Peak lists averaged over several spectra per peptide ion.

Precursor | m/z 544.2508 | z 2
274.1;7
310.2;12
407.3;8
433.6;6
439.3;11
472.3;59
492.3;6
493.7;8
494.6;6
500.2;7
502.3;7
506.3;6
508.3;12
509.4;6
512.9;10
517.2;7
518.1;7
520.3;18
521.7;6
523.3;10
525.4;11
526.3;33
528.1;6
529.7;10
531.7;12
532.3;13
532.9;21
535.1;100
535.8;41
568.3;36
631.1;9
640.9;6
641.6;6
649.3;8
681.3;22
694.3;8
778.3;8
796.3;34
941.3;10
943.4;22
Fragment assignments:
m/z 274.1: b3-H2O
m/z 310.2: y2
m/z 407.3: b4
m/z 439.3: y3
m/z 472.3: y7²⁺
m/z 492.3: a5
m/z 502.3: b5-H2O
m/z 520.3: b5
m/z 535.1: p-H2O²⁺
m/z 568.3: y4
m/z 649.3: b6
m/z 681.3: y5
m/z 778.3: b7
m/z 796.3: y6
m/z 941.3: b8
m/z 943.4: y7
Leading candidate: GSFDIEEYK (confidence 99%)
Calculated mass: 1086.4870 Da
Share of listed intensity explained: 58%
Protein's organism: Schizosaccharomyces pombe
Order taken from the database: G1-S2

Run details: Sample organism: Schizosaccharomyces pombe. Fragmentation used: CID. Fragment masses are of low resolution, good to about 0.5 m/z.